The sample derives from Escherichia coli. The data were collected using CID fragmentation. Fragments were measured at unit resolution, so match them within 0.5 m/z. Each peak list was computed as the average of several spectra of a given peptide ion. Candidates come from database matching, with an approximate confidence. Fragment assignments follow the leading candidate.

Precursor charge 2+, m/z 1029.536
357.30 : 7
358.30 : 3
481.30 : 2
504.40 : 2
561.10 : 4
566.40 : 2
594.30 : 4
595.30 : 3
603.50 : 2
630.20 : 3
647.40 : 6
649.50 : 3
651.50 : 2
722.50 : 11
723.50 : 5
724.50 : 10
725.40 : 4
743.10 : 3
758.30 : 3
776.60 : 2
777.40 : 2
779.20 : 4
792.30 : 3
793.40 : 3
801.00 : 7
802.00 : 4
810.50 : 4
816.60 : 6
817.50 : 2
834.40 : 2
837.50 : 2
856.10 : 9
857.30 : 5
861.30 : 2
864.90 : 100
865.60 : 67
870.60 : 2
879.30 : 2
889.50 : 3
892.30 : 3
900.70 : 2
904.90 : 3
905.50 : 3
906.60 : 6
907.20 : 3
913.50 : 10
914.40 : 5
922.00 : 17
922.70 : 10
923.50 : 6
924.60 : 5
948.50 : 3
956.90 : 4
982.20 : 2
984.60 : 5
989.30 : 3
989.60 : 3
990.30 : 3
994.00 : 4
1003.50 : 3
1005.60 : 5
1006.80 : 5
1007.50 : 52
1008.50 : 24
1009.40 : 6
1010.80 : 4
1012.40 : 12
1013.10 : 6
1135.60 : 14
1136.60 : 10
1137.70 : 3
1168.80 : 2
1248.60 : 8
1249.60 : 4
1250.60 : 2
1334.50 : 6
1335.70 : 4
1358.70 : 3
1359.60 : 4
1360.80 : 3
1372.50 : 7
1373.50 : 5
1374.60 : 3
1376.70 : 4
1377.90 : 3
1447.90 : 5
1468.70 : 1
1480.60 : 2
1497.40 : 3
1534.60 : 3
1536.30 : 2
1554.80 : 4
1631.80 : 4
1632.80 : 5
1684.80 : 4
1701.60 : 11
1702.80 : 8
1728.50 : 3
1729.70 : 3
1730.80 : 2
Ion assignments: 357.30 [y3], 1007.50 [y9], 1135.60 [y10], 1248.60 [y11], 1376.70 [y12], 1447.90 [y13], 1631.80 [y15], 864.90 [y16(2+)], 922.00 [y17(2+)], 810.50 [b8], 1554.80 [b15], 1701.60 [b16], 1358.70 [y12-H2O], 856.10 [y16-H2O(2+)], 594.30 [b6-NH3], 792.30 [b8-H2O], 793.40 [b8-NH3], 905.50 [b9-H2O], 1480.60 [b14-NH3], 1684.80 [b16-NH3], 724.50 [y6 or y13(2+)], 358.30 [y3 M+1], 1008.50 [y9 M+1], 1136.60 [y10 M+1], 1249.60 [y11 M+1], 1632.80 [y15 M+1]
Call: TNNPPSAQIKPGEYGFPLK
Certainty: secure
Also possible: nothing close
Modifications: none
Monoisotopic mass: 2057.0582 Da
Intensity explained: 47%
Bond coverage: 10 of 18
Protein: Aldehyde dehydrogenase B (aldB, P37685)
Taxon: Escherichia coli